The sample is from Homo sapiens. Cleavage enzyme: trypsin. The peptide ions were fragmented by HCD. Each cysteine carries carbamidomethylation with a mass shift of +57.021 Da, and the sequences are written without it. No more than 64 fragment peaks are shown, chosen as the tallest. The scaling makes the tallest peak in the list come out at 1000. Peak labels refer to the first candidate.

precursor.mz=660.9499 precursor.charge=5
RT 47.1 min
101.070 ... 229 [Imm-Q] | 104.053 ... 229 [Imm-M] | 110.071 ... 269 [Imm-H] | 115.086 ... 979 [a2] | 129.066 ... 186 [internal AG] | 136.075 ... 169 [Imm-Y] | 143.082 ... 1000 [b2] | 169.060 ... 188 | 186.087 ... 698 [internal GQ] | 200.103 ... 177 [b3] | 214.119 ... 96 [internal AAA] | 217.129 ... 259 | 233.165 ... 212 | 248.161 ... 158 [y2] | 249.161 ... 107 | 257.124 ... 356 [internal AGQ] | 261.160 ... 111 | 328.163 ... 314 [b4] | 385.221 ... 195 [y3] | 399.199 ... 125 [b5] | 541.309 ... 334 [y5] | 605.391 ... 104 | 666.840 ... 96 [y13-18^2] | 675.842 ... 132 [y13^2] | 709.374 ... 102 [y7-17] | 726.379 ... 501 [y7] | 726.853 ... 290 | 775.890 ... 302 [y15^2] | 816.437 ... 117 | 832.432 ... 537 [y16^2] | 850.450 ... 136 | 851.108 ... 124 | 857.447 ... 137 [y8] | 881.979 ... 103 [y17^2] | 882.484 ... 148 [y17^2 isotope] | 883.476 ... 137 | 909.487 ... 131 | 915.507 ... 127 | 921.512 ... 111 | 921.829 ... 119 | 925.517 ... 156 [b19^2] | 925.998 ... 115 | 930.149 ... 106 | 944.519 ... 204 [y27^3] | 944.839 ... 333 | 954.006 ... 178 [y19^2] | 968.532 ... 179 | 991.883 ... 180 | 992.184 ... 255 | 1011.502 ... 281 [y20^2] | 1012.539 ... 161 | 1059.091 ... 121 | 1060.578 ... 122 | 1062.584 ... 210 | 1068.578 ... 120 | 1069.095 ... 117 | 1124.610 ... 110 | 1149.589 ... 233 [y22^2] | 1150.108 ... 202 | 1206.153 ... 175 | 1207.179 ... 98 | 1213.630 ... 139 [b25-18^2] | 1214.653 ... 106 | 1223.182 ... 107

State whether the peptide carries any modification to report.
None to report.

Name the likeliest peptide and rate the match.
AAGQAAALVHIYLDGSVLVTHGGIEMGQGVHTK
Assignment confidence: secure, 99%

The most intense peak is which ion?
The peak at m/z 143.082 is the ion b2, which here means the first 2 residues (AA), charge 1+.

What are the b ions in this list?
b2, b3, b4, b5 and b19.

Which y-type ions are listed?
y2, y3, y5, y7, y8, y13, y15, y16, y17, y19, y20, y22 and y27.

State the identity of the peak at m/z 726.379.
The ion y7 gives the peak at m/z 726.379; it corresponds to the last 7 residues (GQGVHTK), charge 1+.